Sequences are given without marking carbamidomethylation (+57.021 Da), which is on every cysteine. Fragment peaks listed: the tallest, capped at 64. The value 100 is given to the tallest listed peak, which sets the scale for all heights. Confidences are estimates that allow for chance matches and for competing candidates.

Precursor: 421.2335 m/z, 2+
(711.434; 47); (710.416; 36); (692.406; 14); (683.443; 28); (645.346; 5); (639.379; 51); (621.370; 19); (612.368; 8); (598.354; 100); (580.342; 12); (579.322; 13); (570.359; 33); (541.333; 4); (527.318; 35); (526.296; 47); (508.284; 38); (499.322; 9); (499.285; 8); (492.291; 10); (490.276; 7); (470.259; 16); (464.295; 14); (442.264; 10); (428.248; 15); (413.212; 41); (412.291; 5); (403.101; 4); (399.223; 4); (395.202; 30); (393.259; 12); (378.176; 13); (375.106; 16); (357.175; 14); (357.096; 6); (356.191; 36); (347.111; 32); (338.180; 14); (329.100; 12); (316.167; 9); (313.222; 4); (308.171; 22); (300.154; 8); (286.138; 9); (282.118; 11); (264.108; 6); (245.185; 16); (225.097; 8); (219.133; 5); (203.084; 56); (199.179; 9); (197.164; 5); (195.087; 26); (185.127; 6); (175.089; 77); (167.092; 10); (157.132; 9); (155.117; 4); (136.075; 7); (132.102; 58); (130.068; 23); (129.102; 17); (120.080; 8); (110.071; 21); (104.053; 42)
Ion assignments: 132.102 -> y1+ | 219.133 -> y2+ | 356.191 -> y3+ | 413.212 -> y4+ | 526.296 -> y5+ | 639.379 -> y6+ | 710.416 -> y7+ | 203.084 -> b2+ | 316.167 -> b3+ | 338.180 -> y3-H2O+ | 395.202 -> y4-H2O+ | 508.284 -> y5-H2O+ | 621.370 -> y6-H2O+ | 692.406 -> y7-H2O+ | 175.089 -> a2+ | 157.132 -> internal-AL-CO | 167.092 -> internal-GH-CO | 185.127 -> internal-AL | 195.087 -> internal-GH | 225.097 -> internal-HS | 264.108 -> internal-GHS-H2O | 282.118 -> internal-GHS | 308.171 -> internal-LGH | 104.053 -> M immonium | 110.071 -> H immonium
Peptide call: MALLGHSL
Reliability: 99%
Mods: none; Calculated mass: 840.4528 Da; Precursor mass error: -0.4 ppm; Cleavages seen: 7 of 7; Protein match: Pyridoxal-dependent decarboxylase domain-containing protein 1 (PDXDC1, Q6P996); Residues: 91-98; Measured neutral mass: 840.452 Da

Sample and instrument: The sample: organism: Homo sapiens infected with Mycobacterium bovis BCG; strain: THP-1; material: macrophage-like cells (PMA-differentiated); treatment: infection with BCG-GFP; extract: HLA class I-bound peptides (W6/32 immunoprecipitation); fraction: pooled even HPLC fractions. These are peptides measured without any protease digest. The peptides were measured on Orbitrap Fusion Lumos.